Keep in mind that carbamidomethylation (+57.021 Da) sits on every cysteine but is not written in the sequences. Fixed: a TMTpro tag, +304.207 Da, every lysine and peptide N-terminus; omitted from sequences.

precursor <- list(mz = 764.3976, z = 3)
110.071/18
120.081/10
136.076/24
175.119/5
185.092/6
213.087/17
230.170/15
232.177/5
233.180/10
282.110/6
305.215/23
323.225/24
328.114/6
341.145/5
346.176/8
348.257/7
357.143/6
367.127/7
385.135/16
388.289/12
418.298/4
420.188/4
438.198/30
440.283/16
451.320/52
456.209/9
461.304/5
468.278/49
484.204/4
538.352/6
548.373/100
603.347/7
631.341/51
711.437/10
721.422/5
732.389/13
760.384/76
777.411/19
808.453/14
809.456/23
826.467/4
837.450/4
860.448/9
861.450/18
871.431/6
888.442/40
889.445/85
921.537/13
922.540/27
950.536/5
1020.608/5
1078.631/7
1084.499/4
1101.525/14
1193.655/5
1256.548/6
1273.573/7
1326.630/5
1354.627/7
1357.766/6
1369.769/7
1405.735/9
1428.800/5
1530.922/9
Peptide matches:
- YYEQPDNGVLN(-nh3)YPK	75%
Peak identities:
immonium Y	136.076
internal PD-CO	185.092
internal PD	213.087
intact tag	305.215
internal QPD	341.145
a1+	440.283
y1+	451.320
b1+	468.278
y2+	548.373
a2+	603.347
b2+	631.341
y3+	711.437
a3+	732.389
b3+	760.384
y4+	808.453
a4+	860.448
b4+	888.442
y5+	921.537
y6+	1020.608

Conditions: Taxon: Rattus norvegicus. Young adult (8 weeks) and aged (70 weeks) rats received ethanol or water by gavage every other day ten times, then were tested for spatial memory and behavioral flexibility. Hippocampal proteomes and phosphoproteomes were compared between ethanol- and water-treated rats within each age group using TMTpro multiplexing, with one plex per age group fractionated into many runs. Recorded for this sample: material: hippocampus; time: aged (70 weeks old at start); tmt mix: ethanol gavage and water gavage rats; fraction: 21. Digestion was done with trypsin. The peptides were measured on Q Exactive HF.